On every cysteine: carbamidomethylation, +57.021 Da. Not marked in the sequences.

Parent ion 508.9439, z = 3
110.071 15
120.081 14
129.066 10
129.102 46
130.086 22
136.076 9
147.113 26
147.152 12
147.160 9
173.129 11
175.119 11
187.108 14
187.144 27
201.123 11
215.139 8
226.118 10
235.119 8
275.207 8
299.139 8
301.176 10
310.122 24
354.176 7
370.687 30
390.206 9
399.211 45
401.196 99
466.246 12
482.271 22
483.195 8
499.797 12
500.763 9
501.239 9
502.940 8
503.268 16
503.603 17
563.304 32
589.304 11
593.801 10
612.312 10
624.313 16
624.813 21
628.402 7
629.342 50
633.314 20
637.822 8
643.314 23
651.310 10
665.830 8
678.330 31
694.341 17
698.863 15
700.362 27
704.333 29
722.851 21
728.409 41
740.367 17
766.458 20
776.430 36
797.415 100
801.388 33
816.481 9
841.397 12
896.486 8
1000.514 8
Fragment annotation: 110.07 imm(H); 120.08 imm(F); 129.10 y1-H2O; 130.09 y1-NH3; 147.11 y1; 173.13 internal SI-CO; 201.12 internal SI; 226.12 internal PQ; 235.12 internal PH; 354.18 internal PQQ; 390.21 y7-H2O++; 399.21 y7++; 466.25 y12+++; 482.27 b4; 502.94 prec-H2O+++; 503.27 prec-NH3+++; 503.60 prec-NH3+++ isotope; 563.30 y5; 612.31 b5-NH3; 624.31 b11-H2O++; 624.81 b11-H2O++ isotope; 629.34 b5; 633.31 b11++; 651.31 internal PHSESI; 698.86 y12++; 700.36 y6; 728.41 b6; 797.42 y7; 896.49 y8
Putative peptide: KPQQFVPHSESIK (prob. 99%)
PTMs: none | Monoisotopic mass: 1523.8096 Da | Share of listed intensity explained: 51% | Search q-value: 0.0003 | Protein match: Inositol hexakisphosphate kinase 1 (KCS1, Q12494) | Organism: Saccharomyces cerevisiae | Neutral mass: 1523.810 Da | Residues whose order the peaks leave open: P2-Q4, S9-S11

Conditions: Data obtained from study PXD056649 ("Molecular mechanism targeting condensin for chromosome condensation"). Species sampled: Saccharomyces cerevisiae. Purified proteins crosslinked with BS3 (or EDC/NHS), resolved by SDS-PAGE, bands reduced, alkylated, digested with GluC plus trypsin or trypsin only; EASY-Spray 50 cm C18 nanoLC, Orbitrap Fusion Lumos, high/high MS and MS2 in Orbitrap. Experimental condition: material: recombinant full-length Sgo1 with condensin holo-complex; treatment: BS3 crosslinking; extract: gel band, GluC then trypsin digest. Digested with trypsin. Acquisition instrument: Orbitrap Fusion Lumos.